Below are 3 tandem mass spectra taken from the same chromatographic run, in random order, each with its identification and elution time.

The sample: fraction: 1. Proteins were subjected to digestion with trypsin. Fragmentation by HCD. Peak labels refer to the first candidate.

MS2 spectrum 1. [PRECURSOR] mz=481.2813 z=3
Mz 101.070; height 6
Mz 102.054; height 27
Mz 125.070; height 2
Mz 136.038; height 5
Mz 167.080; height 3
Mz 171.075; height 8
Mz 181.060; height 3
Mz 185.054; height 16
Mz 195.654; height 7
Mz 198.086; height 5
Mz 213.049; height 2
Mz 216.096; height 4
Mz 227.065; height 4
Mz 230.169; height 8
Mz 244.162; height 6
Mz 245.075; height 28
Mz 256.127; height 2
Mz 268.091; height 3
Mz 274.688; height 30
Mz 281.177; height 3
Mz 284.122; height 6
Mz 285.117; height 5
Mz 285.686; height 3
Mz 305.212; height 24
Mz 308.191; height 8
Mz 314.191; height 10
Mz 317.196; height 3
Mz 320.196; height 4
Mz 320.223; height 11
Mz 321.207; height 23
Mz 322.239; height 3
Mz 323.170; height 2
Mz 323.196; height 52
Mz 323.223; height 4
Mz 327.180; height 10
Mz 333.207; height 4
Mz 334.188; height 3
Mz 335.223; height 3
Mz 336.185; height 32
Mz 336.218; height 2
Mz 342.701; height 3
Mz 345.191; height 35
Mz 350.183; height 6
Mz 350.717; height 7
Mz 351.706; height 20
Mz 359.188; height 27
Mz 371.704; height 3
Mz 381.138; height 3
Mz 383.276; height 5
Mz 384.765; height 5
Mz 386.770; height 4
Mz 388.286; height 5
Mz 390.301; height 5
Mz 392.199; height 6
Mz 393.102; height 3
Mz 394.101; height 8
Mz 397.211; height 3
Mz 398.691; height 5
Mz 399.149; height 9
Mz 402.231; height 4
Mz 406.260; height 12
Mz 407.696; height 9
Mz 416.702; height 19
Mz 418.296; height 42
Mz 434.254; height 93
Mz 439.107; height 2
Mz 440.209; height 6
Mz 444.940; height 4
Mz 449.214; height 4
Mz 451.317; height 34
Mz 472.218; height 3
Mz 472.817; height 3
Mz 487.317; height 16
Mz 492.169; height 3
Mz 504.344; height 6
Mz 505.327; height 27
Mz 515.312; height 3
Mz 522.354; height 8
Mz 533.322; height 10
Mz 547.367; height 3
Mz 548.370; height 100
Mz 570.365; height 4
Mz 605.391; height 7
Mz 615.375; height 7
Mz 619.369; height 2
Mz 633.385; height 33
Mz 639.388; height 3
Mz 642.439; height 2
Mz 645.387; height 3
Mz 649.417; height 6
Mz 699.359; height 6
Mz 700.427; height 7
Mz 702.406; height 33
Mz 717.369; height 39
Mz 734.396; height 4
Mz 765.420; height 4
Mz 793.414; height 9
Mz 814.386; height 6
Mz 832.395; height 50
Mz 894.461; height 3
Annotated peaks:
451.317: y(1)+
548.370: y(2)+
274.688: y(2)++
649.417: y(3)+
418.296: b(1)+
505.327: b(2)+
633.385: b(3)+
793.414: b(4)+
894.461: b(5)+
487.317: b(2)-H2O+
615.375: b(3)-H2O+
390.301: a(1)+
605.391: a(3)+
765.420: a(4)+
101.070: imm. Q
305.212: tag ion
Match: (+304.21)-ISQC(+57.02)TPK(+304.21)
ID confidence: 0.99
Also possible: none
Elution time: 58.6 minutes

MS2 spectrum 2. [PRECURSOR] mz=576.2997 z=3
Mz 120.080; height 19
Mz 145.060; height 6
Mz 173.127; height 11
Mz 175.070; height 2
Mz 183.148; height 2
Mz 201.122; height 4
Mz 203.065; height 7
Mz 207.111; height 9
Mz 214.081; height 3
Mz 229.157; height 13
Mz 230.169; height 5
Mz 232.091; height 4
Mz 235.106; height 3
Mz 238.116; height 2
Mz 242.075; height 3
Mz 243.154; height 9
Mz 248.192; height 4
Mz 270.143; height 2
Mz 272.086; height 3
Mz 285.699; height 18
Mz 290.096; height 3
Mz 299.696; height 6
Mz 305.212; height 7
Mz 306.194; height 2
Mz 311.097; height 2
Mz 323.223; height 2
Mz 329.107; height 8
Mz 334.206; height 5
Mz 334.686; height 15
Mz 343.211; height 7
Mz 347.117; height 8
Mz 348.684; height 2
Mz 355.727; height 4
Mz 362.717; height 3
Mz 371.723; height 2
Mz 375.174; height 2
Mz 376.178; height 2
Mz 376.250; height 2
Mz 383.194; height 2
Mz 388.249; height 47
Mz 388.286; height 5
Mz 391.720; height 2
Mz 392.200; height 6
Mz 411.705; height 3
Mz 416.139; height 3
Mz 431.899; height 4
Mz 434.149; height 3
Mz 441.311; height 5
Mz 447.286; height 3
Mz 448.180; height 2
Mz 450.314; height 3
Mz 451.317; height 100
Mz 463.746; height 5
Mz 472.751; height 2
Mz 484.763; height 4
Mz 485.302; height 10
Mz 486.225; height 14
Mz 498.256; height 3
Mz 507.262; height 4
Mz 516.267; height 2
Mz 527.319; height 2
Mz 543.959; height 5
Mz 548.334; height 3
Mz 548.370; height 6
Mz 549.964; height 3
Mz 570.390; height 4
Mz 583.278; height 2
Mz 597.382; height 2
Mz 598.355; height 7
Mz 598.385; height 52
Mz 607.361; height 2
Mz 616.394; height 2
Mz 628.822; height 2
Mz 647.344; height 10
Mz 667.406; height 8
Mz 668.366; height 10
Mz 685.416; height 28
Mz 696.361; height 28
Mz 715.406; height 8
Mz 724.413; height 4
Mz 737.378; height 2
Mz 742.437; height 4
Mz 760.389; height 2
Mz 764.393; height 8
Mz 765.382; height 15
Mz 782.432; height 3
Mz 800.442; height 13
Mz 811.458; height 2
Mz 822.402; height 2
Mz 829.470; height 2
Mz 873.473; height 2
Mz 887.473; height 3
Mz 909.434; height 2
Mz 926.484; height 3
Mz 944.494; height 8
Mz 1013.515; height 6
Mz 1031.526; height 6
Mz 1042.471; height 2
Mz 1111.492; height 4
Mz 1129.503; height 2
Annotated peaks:
451.317: y(1)+
598.385: y(2)+
299.696: y(2)++
685.416: y(3)+
343.211: y(3)++
800.442: y(4)+
887.473: y(5)+
944.494: y(6)+
472.751: y(6)++
1031.526: y(7)+
516.267: y(7)++
486.225: b(1)+
583.278: b(2)+
696.361: b(3)+
1042.471: b(7)+
1129.503: b(8)+
667.406: y(3)-H2O+
334.206: y(3)-H2O++
782.432: y(4)-H2O+
391.720: y(4)-H2O++
926.484: y(6)-H2O+
463.746: y(6)-H2O++
1013.515: y(7)-H2O+
507.262: y(7)-H2O++
485.302: b(2)-H3PO4+
765.382: b(4)-H2O+
742.437: b(5)-H3PO4+
822.402: b(5)-H2O+
829.470: b(6)-H3PO4+
909.434: b(6)-H2O+
1111.492: b(8)-H2O+
668.366: a(3)+
145.060: int. SG
173.127: int. LS-CO
175.070: int. SD-CO
201.122: int. LS
203.065: int. SD
207.111: int. SF-CO
214.081: int. SGS-H2O
232.091: int. SGS
235.106: int. SF
272.086: int. SDS-H2O
290.096: int. SDS
347.117: int. SGSD
120.080: imm. F
305.212: tag ion
Match: (+304.21)-T(+79.97)PLSGSDSFK(+304.21)
ID confidence: 0.99
Also possible: none
Elution time: 91.3 minutes

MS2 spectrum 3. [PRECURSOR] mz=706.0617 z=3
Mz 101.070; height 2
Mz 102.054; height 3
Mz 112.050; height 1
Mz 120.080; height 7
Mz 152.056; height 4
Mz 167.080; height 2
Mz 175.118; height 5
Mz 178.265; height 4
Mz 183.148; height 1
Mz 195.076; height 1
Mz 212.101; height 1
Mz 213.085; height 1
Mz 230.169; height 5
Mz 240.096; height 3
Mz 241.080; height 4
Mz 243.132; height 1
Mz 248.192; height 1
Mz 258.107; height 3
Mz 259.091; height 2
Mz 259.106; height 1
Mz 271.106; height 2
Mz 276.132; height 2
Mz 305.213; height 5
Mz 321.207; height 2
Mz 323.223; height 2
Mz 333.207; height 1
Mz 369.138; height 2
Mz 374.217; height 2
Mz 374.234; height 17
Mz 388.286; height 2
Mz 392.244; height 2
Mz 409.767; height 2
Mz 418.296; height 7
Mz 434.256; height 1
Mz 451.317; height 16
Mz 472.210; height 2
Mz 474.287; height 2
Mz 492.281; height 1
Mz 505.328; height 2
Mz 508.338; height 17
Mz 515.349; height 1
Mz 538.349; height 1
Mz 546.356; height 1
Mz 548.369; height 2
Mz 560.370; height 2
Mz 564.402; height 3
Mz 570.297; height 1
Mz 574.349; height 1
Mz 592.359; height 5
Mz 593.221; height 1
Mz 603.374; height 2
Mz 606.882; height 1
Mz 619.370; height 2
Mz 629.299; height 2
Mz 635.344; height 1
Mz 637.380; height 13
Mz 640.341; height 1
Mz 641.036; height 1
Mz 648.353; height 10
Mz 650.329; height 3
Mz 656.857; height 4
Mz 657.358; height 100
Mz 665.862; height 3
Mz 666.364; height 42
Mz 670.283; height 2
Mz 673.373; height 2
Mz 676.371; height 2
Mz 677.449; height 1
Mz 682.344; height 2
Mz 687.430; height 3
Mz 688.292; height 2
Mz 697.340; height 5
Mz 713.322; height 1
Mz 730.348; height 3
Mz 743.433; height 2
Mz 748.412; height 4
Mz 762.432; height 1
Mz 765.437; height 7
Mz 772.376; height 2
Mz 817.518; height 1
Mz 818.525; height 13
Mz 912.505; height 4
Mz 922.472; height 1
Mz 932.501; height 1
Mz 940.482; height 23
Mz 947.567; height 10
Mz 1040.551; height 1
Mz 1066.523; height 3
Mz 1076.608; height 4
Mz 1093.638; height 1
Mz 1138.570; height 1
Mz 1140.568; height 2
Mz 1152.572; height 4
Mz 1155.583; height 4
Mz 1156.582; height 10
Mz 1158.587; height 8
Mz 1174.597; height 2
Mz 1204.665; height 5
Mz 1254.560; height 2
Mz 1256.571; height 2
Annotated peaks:
451.317: y(1)+
508.338: y(2)+
637.380: y(3)+
765.437: y(4)+
912.505: y(5)+
418.296: b(1)+
505.328: b(2)+
592.359: b(3)+
818.525: b(5)+
947.567: b(6)+
1076.608: b(7)+
1204.665: b(8)+
619.370: y(3)-H2O+
748.412: y(4)-NH3+
1152.572: y(7)-NH3+
574.349: b(3)-H2O+
687.430: b(4)-H2O+
101.070: imm. Q
102.054: imm. E
120.080: imm. F
305.213: tag ion
Match: (+304.21)-ISSLLEEQFQQ(+0.98)GK(+304.21)
ID confidence: 0.99
Also possible: none
Elution time: 134.4 minutes